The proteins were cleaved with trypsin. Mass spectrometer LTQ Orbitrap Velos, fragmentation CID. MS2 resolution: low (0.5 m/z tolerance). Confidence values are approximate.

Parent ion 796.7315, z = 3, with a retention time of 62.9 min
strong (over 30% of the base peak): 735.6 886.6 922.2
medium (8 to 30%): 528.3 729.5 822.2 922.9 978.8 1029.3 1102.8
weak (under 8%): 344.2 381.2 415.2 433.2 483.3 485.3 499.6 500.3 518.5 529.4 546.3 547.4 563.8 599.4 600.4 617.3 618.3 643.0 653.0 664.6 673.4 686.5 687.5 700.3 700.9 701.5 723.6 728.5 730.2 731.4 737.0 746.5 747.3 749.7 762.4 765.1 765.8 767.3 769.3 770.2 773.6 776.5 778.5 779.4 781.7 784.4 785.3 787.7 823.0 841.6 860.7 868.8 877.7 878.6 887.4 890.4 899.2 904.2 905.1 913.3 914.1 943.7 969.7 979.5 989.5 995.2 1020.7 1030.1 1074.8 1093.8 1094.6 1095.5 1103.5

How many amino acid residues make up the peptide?
Its length is 21 residues.

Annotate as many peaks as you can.
y11(2+) = 643.0 | y12(2+) +D = 700.3 | y13(2+) +E = 765.1 | y14(2+) +N = 822.2 | y15(2+) +E = 886.6 | y16(2+) +A = 922.2 | y17(2+) +L = 978.8 | y18(2+) +T = 1029.3 | y19(2+) +F = 1102.8 | b4 = 433.2 | b5 +L = 546.3 | b6 +A = 617.3 | b7 +E = 746.5 | y8-18 = 979.5 | b4-18 = 415.2 | b5-18 = 528.3 | y6 or y19(3+) = 735.6 | b5-18 isotope = 529.4 | b6 isotope = 618.3

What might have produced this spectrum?
AIFTLAENEDSAEVYHIVNPR
Posterior probability: 99%